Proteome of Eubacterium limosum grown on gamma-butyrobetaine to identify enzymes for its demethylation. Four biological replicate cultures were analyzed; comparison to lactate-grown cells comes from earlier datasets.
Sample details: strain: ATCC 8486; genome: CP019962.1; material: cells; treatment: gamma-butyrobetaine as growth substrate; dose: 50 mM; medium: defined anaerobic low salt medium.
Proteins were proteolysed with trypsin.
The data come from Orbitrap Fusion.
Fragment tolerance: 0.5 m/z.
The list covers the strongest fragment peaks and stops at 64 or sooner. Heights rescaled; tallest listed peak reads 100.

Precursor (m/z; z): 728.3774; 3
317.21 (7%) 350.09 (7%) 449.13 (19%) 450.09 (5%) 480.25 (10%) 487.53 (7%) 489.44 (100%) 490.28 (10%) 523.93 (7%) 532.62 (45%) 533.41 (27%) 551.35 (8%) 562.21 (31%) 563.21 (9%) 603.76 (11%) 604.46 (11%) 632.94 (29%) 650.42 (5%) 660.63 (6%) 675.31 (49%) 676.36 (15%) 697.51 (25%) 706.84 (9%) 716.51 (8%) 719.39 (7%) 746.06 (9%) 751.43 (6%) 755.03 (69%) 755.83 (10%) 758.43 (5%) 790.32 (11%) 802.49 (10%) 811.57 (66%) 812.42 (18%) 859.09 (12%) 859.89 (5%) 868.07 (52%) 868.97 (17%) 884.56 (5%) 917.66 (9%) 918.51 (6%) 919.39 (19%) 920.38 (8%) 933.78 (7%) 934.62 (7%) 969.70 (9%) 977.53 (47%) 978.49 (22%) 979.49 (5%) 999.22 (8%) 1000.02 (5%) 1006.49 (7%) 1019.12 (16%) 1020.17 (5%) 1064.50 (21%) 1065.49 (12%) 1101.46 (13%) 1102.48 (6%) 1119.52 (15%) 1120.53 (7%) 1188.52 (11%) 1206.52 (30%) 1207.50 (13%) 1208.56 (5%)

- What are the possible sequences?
  ADYVILDESLSPETYAVAVK - firm, 99%

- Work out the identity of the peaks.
  317.21 [y3]; 350.09 [b3]; 449.13 [b4]; 450.09 [b4 iso1]; 489.44 [y9^2]; 532.62 [y10^2]; 551.35 [b10-H2O^2]; 562.21 [b5]; 563.21 [b5 iso1]; 603.76 [b11^2]; 632.94 [y12^2]; 650.42 [y6]; 675.31 [b6]; 676.36 [b6 iso1]; 697.51 [y13^2]; 751.43 [y7]; 755.03 [y14^2]; 758.43 [b14-H2O^2]; 790.32 [b7]; 802.49 [y15-H2O^2]; 811.57 [y15^2]; 859.09 [y16-H2O^2]; 868.07 [y16^2]; 884.56 [b16^2]; 917.66 [y17^2]; 919.39 [b8]; 920.38 [b8 iso1]; 969.70 [b18^2]; 977.53 [y9]; 978.49 [y9 iso1]; 999.22 [y18^2]; 1006.49 [b9]; 1019.12 [b19^2]; 1064.50 [y10]; 1065.49 [y10 iso1]; 1101.46 [b10-H2O]; 1102.48 [b10-H2O iso1]; 1119.52 [b10]; 1120.53 [b10 iso1]; 1188.52 [b11-H2O]; 1206.52 [b11]; 1207.50 [b11 iso1]

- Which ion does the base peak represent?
  m/z 489.44 is assigned as y9^2, that is, the last 9 residues (PETYAVAVK), charge 2+.